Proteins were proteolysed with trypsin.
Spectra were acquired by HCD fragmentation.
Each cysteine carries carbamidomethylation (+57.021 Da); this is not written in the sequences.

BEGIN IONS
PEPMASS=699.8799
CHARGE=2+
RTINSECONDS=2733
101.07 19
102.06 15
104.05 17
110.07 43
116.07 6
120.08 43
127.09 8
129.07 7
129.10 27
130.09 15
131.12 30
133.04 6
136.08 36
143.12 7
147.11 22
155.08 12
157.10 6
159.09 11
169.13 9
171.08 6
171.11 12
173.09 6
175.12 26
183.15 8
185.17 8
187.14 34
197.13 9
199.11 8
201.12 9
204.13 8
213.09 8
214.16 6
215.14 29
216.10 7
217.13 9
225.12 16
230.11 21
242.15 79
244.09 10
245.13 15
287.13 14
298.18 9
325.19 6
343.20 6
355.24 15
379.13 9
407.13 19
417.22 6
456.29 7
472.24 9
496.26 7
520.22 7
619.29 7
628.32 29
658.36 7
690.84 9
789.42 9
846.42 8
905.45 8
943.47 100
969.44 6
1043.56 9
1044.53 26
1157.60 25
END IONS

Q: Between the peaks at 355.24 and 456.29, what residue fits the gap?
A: A difference of 101.05 is observed; it matches threonine (T), residue mass 101.05.

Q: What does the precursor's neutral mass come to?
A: It comes to 1397.745 Da, via (m/z − 1.00728) × 2.

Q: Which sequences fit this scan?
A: LQLTPFAPNGGAGR
Confidence: 99%

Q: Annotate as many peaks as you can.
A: 175.12 -> y1, 417.22 -> y5, 628.32 -> y7, 846.42 -> y9, 943.47 -> y10, 472.24 -> y10 2+, 1044.53 -> y11, 1157.60 -> y12, 242.15 -> b2, 355.24 -> b3, 456.29 -> b4, 225.12 -> b2-NH3, 214.16 -> a2, 325.19 -> internal QLT-H2O, 343.20 -> internal QLT, 101.07 -> immonium Q, 120.08 -> immonium F

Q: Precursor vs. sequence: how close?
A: From the calculated m/z, 699.8781, an error of +2.6 ppm follows.

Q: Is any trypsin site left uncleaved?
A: None were missed.